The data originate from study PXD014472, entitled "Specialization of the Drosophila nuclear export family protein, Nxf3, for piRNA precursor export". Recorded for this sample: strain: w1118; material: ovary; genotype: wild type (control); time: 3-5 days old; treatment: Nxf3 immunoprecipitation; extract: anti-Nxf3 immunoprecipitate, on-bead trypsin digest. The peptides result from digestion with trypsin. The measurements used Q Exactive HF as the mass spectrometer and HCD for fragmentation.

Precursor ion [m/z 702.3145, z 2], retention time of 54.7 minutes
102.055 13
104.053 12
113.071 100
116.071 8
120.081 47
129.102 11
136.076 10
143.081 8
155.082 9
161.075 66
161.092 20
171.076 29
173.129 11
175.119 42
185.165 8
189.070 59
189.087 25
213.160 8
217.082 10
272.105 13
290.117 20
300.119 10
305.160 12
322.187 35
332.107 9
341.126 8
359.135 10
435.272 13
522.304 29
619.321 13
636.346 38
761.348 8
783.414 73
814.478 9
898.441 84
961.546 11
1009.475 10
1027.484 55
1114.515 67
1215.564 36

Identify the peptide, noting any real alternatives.
1. GMTSEDFNSIFR - almost certain, 99%

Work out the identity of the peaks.
E immonium: 102.06
M immonium: 104.05
F immonium: 120.08
a2: 161.08
internal TS-28: 161.09
internal TS-18: 171.08
y1: 175.12
b2: 189.07
internal TS: 189.09
internal SE: 217.08
b3-18: 272.11
b3: 290.12
y2-17: 305.16
y2: 322.19
internal SED: 332.11
b4-18: 359.14
y3: 435.27
y4: 522.30
y5-17: 619.32
y5: 636.35
y6: 783.41
y7: 898.44
y8-18: 1009.48
y8: 1027.48
y9: 1114.52
y10: 1215.56